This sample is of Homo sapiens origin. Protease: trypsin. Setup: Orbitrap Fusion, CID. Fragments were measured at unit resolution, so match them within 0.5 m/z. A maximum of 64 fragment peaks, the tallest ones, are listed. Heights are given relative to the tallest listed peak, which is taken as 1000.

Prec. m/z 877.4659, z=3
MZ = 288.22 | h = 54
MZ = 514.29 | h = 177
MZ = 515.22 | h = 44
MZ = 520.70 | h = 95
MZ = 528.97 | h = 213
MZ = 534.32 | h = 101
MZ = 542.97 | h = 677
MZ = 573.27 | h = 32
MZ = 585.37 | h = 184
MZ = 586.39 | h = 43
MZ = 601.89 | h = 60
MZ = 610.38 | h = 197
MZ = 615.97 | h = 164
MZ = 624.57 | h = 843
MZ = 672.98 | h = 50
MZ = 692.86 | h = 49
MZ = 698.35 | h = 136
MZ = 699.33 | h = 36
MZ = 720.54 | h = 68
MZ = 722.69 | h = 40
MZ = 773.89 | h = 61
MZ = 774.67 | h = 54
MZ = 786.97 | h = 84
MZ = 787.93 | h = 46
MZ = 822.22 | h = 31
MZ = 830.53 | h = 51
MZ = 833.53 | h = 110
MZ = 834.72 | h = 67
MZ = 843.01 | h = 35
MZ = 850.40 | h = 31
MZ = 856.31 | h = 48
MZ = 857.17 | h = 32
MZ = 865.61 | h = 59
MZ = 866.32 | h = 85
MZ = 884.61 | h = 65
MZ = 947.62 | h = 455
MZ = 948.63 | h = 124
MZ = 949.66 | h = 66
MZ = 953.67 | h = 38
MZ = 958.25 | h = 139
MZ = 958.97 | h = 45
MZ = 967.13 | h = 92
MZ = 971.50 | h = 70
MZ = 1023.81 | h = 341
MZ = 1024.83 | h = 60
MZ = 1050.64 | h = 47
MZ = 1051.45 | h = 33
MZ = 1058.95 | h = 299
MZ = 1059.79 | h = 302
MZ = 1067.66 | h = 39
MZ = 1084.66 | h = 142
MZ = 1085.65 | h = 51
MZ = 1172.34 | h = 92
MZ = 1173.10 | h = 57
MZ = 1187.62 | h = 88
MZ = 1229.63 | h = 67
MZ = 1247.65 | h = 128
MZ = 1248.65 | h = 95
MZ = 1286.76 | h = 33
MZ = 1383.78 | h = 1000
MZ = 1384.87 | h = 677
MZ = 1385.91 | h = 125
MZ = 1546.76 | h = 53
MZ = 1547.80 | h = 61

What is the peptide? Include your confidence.
(+229.16)-IETFLNHYPVESSWIAPELR (prob. 99%)

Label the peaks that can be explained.
mz,ion
288.22,y2
514.29,y4
515.22,y4 iso1
542.97,b7^2
573.27,b3
585.37,y5
586.39,y5 iso1
624.57,b8^2
672.98,b9^2
692.86,y12^2
698.35,y6
699.33,y6 iso1
720.54,b4
722.69,b10^2
773.89,y13^2
786.97,b11^2
830.53,b12^2
833.53,b5
834.72,b5 iso1
884.61,y7
947.62,b6
948.63,b6 iso1
958.25,b14-H2O^2
967.13,b14^2
971.50,y8
1023.81,b15^2
1058.95,b16^2
1067.66,b7-NH3
1084.66,b7
1085.65,b7 iso1
1172.34,b18^2
1187.62,y10
1229.63,b8-H2O
1247.65,b8
1248.65,b8 iso1
1286.76,y11
1383.78,y12
1384.87,y12 iso1
1546.76,y13
1547.80,y13 iso1

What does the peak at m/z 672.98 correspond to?
Ion: b9^2. m/z: 672.98. Corresponds to the first 9 residues (IETFLNHYP), charge 2+.

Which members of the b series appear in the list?
b3, b4, b5, b6, b7, b8, b9, b10, b11, b12, b14, b15, b16 and b18.

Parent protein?
ATP-dependent RNA helicase DHX30 (DHX30, Q7L2E3), residues 358 to 377.